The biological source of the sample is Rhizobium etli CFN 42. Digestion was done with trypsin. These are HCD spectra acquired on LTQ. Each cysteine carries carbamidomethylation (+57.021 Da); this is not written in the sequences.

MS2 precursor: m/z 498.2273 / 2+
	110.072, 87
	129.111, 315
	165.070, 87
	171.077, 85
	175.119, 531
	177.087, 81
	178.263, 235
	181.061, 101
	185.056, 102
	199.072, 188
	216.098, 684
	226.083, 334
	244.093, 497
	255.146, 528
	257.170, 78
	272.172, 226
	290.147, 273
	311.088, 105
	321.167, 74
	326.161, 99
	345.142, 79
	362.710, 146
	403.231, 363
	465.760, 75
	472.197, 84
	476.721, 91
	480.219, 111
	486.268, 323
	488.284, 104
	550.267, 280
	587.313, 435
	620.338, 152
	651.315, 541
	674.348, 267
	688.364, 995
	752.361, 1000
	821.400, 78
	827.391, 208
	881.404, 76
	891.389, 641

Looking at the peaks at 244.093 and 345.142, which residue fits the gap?
With a residue mass of 101.048, threonine (T) matches the gap of 101.049.

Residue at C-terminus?
Arginine (R).

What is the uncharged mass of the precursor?
It is 994.440 Da, since (m/z − 1.00728) × 2 gives that value.

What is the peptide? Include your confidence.
1. NETTM[+15.9949]IDR 0.99

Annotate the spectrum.
175.119 y1
216.098 a2
226.083 b2-18
244.093 b2
290.147 y2
326.161 y5^2
345.142 b3
403.231 y3
486.268 y4-64
550.267 y4
587.313 y5-64
651.315 y5
688.364 y6-64
752.361 y6
881.404 y7

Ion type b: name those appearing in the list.
b2 and b3.

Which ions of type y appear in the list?
y1, y2, y3, y4, y5, y6 and y7.

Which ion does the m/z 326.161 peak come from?
That's y5^2 at m/z 326.161, in other words the last 5 residues (TMIDR), charge 2+.